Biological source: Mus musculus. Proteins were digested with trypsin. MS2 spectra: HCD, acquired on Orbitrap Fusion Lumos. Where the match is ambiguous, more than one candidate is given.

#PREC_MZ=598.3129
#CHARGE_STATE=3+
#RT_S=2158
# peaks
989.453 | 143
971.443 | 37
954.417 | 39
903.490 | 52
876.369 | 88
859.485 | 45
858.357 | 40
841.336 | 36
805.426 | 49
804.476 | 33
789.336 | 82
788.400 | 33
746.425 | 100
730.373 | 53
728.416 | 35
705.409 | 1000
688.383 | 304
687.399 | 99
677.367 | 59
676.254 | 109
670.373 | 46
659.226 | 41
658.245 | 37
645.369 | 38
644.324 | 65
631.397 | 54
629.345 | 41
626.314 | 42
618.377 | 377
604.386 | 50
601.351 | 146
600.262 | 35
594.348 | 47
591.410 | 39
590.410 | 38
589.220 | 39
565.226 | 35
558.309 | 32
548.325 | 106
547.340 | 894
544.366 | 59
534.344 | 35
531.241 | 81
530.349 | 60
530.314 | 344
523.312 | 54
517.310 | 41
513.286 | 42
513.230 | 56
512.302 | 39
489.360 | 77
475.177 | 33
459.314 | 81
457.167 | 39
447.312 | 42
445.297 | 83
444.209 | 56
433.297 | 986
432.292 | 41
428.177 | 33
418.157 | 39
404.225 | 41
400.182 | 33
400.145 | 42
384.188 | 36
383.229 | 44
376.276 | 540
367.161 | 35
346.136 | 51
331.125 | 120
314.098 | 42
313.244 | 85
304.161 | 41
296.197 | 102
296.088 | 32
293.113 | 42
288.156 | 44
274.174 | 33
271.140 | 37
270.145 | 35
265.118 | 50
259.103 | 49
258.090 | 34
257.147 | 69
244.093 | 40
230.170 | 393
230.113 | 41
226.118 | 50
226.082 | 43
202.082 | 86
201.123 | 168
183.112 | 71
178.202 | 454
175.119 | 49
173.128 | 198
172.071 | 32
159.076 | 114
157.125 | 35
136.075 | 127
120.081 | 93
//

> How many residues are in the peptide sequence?
Residues: 16.

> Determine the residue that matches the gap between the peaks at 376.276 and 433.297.
The gap comes to 57.021. The residue that fits is glycine (G), residue mass 57.021.

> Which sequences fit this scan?
ISLSNESSNGVSANGK[TMT6plex]
How sure: 0.99

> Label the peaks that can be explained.
376.28 is y1+; 433.30 is y2+; 547.34 is y3+; 274.17 is y3++; 618.38 is y4+; 705.41 is y5+; 804.48 is y6+; 201.12 is b2+; 644.32 is b6+; 989.45 is b10+; 530.31 is y3-NH3+; 601.35 is y4-NH3+; 687.40 is y5-H2O+; 688.38 is y5-NH3+; 788.40 is y14-NH3++; 183.11 is b2-H2O+; 296.20 is b3-H2O+; 383.23 is b4-H2O+; 626.31 is b6-H2O+; 971.44 is b10-H2O+; 173.13 is a2+; 159.08 is int. SA; 172.07 is int. NG; 202.08 is int. SN; 226.08 is int. NE-H2O; 244.09 is int. NE; 259.10 is int. SNG; 270.15 is int. SLS-H2O; 271.14 is int. NGV; 288.16 is int. SLS; 331.13 is int. SNE; 346.14 is int. SSNG; 418.16 is int. SNES; 444.21 is int. LSNE; 230.17 is intact tag